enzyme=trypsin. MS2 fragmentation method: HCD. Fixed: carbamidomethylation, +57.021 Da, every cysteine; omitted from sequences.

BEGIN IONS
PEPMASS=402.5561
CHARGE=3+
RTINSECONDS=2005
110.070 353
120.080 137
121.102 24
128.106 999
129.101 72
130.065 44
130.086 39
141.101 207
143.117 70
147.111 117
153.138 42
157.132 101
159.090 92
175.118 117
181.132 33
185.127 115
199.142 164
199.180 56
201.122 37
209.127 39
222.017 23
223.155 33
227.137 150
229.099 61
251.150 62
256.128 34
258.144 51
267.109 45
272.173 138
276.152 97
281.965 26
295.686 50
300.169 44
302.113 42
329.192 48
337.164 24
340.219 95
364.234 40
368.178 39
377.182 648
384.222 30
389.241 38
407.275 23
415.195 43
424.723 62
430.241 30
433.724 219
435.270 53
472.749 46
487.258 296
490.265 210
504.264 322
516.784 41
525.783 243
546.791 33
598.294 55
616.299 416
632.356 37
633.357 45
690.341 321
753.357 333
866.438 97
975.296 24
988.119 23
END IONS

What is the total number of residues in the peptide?
11 residues.

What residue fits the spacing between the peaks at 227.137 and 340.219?
The gap amounts to 113.082; the matching residue is leucine or isoleucine (L/I) at residue mass 113.084.

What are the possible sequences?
{"(ac)-LALLHEGTGPR": "99%"}

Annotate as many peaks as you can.
110.070  immonium H
128.106  a1
157.132  internal AL-CO
175.118  y1
185.127  internal AL
199.142  a2
209.127  b2-H2O
223.155  internal LH-CO
227.137  b2
251.150  internal LH
256.128  internal TGP
267.109  internal HE
295.686  b5++
329.192  y3
340.219  b3
364.234  internal LLH
368.178  y7-H2O++
377.182  y7++
424.723  y8-H2O++
430.241  y4
433.724  y8++
435.270  internal ALLH
487.258  y5
490.265  y9++
516.784  y10-H2O++
525.783  y10++
598.294  y6-H2O
616.299  y6
753.357  y7
866.438  y8